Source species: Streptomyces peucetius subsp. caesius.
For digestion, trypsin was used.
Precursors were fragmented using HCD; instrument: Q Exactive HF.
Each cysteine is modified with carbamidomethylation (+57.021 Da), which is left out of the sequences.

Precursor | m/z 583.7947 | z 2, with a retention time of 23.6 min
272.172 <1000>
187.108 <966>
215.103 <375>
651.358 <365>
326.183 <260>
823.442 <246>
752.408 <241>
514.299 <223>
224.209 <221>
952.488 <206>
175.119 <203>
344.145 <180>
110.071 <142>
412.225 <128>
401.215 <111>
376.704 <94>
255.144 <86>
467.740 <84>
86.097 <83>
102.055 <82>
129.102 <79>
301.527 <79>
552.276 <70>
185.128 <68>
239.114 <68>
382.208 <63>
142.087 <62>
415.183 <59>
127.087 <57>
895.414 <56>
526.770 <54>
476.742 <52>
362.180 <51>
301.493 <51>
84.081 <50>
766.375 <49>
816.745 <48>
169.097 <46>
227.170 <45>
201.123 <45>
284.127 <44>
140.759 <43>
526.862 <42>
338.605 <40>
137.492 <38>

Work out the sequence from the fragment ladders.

The neutral mass of the precursor (m/z 583.7947, 2+) is 1165.575 Da.

Stepping through the y ions from the C-terminus, beginning from water plus a proton (19.018):
y1 175.119: +156.101 = R
y2 272.172: +97.053 = P
y3 401.215: +129.043 = E
y4 514.299: +113.084 = L/I
y5 651.358: +137.059 = H
y6 752.408: +101.050 = T
y7 823.442: +71.034 = A
y8 952.488: +129.046 = E
The gap from the last y ion to the whole peptide (MH+) is 214.09, which corresponds to perhaps D + V (order unknown)

b ladder (N-terminus first), start = proton (1.007):
b2 215.103: +214.096 = perhaps D + V (order unknown)
b3 344.145: +129.042 = E
b4 415.183: +71.038 = A
b 766.375: +351.192 = an open gap
b 895.414: +129.039 = E
What is left from the last b ion to MH+ less water: 253.16 = perhaps P + R (order unknown)

Result: [214.096]EATHLEPR, incomplete where a mass is shown. I and L are not distinguished.

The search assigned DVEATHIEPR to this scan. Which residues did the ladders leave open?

Gap 214.096 -> DV (214.095)
Its calculated mass is 1165.573 Da, and the precursor gives 1165.575.

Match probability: 0.99
Marked peaks: imm(L/I) (86.10); imm(E) (102.06); imm(H) (110.07); y_1 (175.12); a_2 (187.11); b_2 (215.10); internal-TH (239.11); y_2-NH3 (255.14); y_2 (272.17); y_5^2+ (326.18); b_3 (344.15); y_6^2+ (376.70); y_3 (401.22); y_7^2+ (412.23); b_4 (415.18); y_8-H2O^2+ (467.74); y_8^2+ (476.74); y_4 (514.30); y_5 (651.36); y_6 (752.41); b_7 (766.38); y_7 (823.44); b_8 (895.41); y_8 (952.49)